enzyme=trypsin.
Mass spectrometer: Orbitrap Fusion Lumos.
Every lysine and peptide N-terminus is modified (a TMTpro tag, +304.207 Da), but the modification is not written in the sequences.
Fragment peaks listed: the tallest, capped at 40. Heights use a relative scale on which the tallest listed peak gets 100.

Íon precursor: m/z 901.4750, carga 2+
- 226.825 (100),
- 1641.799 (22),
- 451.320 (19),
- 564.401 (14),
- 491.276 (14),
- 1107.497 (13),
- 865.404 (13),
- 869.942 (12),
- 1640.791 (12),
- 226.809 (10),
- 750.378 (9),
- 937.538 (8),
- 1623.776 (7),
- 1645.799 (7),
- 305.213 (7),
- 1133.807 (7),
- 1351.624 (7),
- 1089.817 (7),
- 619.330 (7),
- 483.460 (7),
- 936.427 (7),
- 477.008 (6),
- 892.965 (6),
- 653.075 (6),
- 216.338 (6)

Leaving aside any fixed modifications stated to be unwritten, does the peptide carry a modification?
None.

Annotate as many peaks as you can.
- cleaved tag, 305.21
- y1, 451.32
- b2, 491.28
- y2, 564.40
- b4, 619.33
- b5, 750.38
- b6, 865.40
- parent-NH3++, 892.97
- b7, 936.43
- y6, 937.54
- b9, 1107.50
- b11, 1351.62

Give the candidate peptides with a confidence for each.
ADGAMDAGNMLK 99%

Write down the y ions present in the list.
y1, y2 and y6.